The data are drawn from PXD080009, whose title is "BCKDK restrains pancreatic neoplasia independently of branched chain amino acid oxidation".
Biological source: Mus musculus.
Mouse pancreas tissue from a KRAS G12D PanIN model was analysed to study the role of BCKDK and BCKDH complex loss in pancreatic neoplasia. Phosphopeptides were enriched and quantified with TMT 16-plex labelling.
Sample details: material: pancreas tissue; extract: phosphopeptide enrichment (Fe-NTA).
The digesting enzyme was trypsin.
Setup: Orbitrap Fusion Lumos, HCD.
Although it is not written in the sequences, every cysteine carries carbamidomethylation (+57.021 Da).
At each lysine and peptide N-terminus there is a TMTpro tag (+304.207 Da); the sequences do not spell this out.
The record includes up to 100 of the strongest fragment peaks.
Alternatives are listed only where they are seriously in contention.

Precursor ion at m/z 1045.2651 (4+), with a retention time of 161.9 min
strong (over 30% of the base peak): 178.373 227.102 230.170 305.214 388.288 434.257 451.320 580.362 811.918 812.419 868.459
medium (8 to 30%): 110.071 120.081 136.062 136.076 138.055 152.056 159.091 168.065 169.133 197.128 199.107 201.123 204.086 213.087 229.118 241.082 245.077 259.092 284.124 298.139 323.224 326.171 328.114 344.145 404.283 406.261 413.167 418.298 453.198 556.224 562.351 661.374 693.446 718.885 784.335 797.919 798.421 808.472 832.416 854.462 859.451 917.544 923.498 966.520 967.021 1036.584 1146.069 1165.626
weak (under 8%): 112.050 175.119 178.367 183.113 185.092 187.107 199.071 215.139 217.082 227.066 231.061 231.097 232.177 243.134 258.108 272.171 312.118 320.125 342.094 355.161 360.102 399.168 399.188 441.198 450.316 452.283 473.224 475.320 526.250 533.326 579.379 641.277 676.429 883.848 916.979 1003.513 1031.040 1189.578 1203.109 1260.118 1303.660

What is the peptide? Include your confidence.
EPWDGKDGELPVEDDIDLS[Phospho]DVELDDLEK
Chance of being right: 0.99
Other possibilities: none

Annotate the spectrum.
y1 = 451.32; y2 = 580.36; y3 = 693.45; y4 = 808.47; y5 = 923.50; y6 = 1036.58; y7 = 1165.63; b1 = 434.26; b4 = 832.42; b6^2 = 661.37; b7^2 = 718.89; b9^2 = 811.92; b10^2 = 868.46; b11^2 = 916.98; b12^2 = 966.52; b13^2 = 1031.04; b15^2 = 1146.07; b17^2 = 1260.12; y2-H2O = 562.35; b10-H2O^2 = 859.45; a1 = 406.26; internal-PVE = 326.17; internal-EDD-H2O = 342.09; internal-VED = 344.15; internal-EDD = 360.10; internal-PWD = 399.17; internal-PVED = 441.20; internal-PVEDD = 556.22; internal-PWDGKD = 1003.51; imm(W) = 159.09; cleaved tag = 305.21; b9^2 iso1 = 812.42; b12^2 iso1 = 967.02

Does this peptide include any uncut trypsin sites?
The enzyme failed to cut after K6, giving a count of 1.

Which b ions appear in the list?
b1, b4, b6, b7, b9, b10, b11, b12, b13, b15 and b17.

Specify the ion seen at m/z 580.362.
The m/z 580.362 peak is y2, meaning the last 2 residues (EK), charge 1+.

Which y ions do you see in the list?
y1, y2, y3, y4, y5, y6 and y7.